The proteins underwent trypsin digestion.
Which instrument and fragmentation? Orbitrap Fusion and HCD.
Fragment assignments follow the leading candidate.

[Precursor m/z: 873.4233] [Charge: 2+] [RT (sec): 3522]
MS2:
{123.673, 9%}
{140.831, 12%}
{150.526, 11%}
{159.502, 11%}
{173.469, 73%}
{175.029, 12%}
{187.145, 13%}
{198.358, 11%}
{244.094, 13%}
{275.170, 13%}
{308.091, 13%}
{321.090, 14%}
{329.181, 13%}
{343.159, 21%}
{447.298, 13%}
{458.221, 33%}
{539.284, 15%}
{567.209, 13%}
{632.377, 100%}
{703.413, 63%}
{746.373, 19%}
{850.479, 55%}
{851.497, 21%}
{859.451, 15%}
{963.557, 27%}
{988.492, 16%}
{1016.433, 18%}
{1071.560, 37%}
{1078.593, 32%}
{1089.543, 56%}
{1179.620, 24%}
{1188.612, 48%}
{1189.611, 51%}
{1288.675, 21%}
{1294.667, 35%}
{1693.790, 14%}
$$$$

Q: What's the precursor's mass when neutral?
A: Evaluating 2 × (m/z − 1.00728) gives 1744.832 Da.

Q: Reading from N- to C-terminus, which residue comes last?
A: Lysine, symbol K.

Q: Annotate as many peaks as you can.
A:
  275.170 y2
  632.377 y5
  703.413 y6
  850.479 y7
  963.557 y8
  1078.593 y9
  1294.667 y11
  567.209 b5

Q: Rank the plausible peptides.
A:
1. SSNYDTDLFAPLFQK [99%]